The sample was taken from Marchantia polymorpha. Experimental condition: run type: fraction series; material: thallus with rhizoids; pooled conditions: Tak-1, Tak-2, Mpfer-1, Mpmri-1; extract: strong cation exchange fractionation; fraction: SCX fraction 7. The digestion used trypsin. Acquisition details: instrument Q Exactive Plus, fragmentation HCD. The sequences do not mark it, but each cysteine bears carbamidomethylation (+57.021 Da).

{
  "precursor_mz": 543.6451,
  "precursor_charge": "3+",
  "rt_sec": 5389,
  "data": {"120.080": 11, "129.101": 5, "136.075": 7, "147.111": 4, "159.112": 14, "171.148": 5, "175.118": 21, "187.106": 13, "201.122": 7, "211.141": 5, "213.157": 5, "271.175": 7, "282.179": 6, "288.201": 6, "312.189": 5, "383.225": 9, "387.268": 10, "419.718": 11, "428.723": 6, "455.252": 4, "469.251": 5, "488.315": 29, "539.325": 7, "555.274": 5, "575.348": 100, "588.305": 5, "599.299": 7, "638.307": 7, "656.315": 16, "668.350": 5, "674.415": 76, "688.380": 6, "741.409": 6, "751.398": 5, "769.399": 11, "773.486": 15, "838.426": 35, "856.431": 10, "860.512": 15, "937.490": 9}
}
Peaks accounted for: 575.348 (y5+) | 674.415 (y6+) | 838.426 (b9-H2O+) | 488.315 (y4+) | 175.118 (y1+) | 656.315 (b7+) | 773.486 (y7+) | 860.512 (y8+) | 159.112 (internal-SV-CO) | 187.106 (internal-SV) | 769.399 (b8+) | 856.431 (b9+) | 387.268 (y3+) | 937.490 (b10-H2O+) | 383.225 (b4+) | 201.122 (internal-LS) | 599.299 (b6+) | 271.175 (y2-NH3+) | 638.307 (b7-H2O+) | 288.201 (y2+) | 741.409 (a8+) | 282.179 (internal-PIA) | 751.398 (b8-H2O+) | 213.157 (internal-VL) | 555.274 (internal-PIASEG) | 211.141 (internal-PI) | 312.189 (b3+)
Putative IDs: {"TPIASEGLSVVSTVLR": 0.99}
Molecular formula: C71H125N19O24; Calculated mass: 1627.9145 Da; Mass error: -0.6 ppm; Bond coverage: 12 of 15; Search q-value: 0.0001; Measured neutral mass: 1627.913 Da